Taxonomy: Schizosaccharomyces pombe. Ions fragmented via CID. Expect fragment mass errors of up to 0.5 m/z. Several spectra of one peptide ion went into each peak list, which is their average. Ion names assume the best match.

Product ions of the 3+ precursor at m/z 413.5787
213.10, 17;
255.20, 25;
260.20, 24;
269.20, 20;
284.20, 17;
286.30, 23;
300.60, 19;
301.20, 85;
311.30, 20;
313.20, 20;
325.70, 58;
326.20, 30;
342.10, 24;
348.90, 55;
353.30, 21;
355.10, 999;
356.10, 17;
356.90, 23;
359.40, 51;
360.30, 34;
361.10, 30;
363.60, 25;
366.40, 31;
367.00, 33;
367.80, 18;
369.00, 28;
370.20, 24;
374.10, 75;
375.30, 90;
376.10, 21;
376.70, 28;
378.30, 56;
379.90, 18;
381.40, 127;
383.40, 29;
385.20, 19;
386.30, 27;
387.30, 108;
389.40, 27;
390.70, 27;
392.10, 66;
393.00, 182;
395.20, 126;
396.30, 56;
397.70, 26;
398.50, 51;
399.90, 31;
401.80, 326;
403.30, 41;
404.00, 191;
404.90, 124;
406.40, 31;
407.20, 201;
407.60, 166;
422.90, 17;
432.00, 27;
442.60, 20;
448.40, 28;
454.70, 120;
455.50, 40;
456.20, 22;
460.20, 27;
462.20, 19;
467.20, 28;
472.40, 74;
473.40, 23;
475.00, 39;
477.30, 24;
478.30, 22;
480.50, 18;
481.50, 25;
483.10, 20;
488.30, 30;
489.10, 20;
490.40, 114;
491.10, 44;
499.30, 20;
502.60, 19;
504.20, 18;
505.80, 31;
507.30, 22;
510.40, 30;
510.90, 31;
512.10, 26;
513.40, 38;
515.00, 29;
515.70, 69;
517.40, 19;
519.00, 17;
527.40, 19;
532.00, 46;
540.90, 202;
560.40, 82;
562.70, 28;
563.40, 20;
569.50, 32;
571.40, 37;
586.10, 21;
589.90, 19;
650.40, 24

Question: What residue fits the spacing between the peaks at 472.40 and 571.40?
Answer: The distance between the peaks is 99.00, which fits the residue mass of valine (V), 99.07.

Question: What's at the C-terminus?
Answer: R, that is, arginine.

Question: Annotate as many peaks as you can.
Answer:
mz,ion
260.20,b3
355.10,y6²⁺
375.30,b8-H2O²⁺
407.60,prec-H2O³⁺
454.70,y8²⁺
472.40,y4
473.40,y4 M+1
490.40,y9²⁺
540.90,y10²⁺
560.40,y11-H2O²⁺
571.40,y5

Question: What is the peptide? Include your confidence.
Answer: TGTATVHVLLAR (confidence 0.99)

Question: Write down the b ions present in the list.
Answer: b3.

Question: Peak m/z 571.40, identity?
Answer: The ion y5 accounts for m/z 571.40: the last 5 residues (VLLAR), charge 1+.